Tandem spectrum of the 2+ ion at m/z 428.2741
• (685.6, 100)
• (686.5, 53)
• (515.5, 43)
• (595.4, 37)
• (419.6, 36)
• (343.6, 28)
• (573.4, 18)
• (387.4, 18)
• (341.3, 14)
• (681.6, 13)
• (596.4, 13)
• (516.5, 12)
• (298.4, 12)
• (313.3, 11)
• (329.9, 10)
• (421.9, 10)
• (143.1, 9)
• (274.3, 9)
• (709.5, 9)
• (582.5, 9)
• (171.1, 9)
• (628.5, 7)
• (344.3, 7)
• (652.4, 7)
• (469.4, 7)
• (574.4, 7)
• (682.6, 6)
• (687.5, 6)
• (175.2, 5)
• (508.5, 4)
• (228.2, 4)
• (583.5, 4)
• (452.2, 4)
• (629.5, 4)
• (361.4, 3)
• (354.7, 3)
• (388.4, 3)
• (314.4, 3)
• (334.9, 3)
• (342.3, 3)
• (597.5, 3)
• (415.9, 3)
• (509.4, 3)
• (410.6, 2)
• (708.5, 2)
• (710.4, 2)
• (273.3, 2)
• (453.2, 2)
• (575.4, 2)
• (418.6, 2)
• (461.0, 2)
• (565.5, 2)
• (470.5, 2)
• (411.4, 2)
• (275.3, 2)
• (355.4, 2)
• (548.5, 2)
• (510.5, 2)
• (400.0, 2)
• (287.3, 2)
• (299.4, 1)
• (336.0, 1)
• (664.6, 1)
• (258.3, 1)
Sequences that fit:
  GIGLQLVR (prob. 65%)
  GLGLQIVR (prob. 35%)
Measured neutral mass: 854.534 Da
Fragment annotation (top candidate):
y6	685.6
y6 isotope	686.5
y4	515.5
prec-H2O++	419.6
y6++	343.6
y3	387.4
b4	341.3
b7	681.6
y4 isotope	516.5
a2	143.1
y2	274.3
b6	582.5
b2	171.1
y5	628.5
b5	469.4
b7 isotope	682.6
y1	175.2
b3	228.2
b6 isotope	583.5
y5 isotope	629.5
y3 isotope	388.4
b5 isotope	470.5

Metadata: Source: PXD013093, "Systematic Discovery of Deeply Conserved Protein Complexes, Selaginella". Taxon: Selaginella moellendorffii. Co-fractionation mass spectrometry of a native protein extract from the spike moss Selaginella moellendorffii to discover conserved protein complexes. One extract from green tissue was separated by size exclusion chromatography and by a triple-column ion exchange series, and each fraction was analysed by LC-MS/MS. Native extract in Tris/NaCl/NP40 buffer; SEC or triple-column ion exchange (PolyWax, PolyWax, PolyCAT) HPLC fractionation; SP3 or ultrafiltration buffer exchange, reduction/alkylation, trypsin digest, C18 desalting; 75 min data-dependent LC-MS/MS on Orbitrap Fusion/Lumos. Digestion: trypsin. Acquired on Orbitrap Fusion Lumos. Fragment tolerance: 0.5 m/z.